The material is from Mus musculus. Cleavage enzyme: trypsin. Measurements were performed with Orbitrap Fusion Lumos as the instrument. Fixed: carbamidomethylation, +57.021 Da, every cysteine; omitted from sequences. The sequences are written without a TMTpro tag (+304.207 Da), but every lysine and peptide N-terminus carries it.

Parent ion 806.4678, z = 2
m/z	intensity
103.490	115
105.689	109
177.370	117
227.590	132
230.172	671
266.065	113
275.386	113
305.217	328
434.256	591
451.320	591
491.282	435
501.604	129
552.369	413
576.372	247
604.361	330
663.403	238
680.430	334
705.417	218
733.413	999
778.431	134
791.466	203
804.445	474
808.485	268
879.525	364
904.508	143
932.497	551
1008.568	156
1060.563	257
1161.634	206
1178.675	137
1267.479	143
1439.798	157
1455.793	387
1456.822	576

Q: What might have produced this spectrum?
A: EGLEAQQTK - almost certain, 99%

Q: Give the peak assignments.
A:
451.320	y1
552.369	y2
680.430	y3
808.485	y4
879.525	y5
1008.568	y6
1178.675	y8
434.256	b1
491.282	b2
604.361	b3
733.413	b4
804.445	b5
932.497	b6
1060.563	b7
663.403	y3-NH3
791.466	y4-NH3
1161.634	y8-NH3
576.372	a3
705.417	a4
904.508	a6
305.217	cleaved tag

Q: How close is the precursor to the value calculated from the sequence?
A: Since the calculated m/z is 806.4635, the error works out to +5.3 ppm.